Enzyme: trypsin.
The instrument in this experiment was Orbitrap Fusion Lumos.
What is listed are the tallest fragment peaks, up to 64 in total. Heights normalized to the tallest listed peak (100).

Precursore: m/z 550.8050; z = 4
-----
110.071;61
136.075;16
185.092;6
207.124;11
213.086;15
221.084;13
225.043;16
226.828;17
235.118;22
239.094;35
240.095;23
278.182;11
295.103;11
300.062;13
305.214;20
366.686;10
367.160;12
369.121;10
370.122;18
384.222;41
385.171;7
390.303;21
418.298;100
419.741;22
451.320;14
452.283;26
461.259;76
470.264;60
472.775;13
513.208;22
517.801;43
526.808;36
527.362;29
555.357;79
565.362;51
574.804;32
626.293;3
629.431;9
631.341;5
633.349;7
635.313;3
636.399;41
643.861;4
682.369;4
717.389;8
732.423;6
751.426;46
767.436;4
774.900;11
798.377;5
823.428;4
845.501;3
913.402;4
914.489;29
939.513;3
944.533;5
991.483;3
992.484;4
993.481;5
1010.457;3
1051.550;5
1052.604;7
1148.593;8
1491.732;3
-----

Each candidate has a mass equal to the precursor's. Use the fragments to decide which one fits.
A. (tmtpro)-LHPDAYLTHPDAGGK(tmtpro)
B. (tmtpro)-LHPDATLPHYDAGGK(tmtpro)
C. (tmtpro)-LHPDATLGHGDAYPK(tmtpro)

Answer: B
Matched fragment ions of the b and y series: 13 for A, 23 for B and 17 for C.

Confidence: 99%
Peak labels: 451.32 [y1] | 565.36 [y3] | 636.40 [y4] | 751.43 [y5] | 914.49 [y6] | 1051.55 [y7] | 1148.59 [y8] | 574.80 [y8^2+] | 631.34 [y9^2+] | 717.39 [y11^2+] | 774.90 [y12^2+] | 823.43 [y13^2+] | 418.30 [b1] | 555.36 [b2] | 278.18 [b2^2+] | 767.44 [b4] | 384.22 [b4^2+] | 419.74 [b5^2+] | 939.51 [b6] | 470.26 [b6^2+] | 1052.60 [b7] | 526.81 [b7^2+] | 643.86 [b9^2+] | 461.26 [b6-H2O^2+] | 517.80 [b7-H2O^2+] | 390.30 [a1] | 527.36 [a2] | 185.09 [internal PD-CO] | 207.12 [internal HP-CO] | 213.09 [internal PD] | 235.12 [internal HP] | 385.17 [internal PDAT] | 513.21 [internal PHYD] | 110.07 [immonium H] | 136.08 [immonium Y] | 305.21 [whole tag]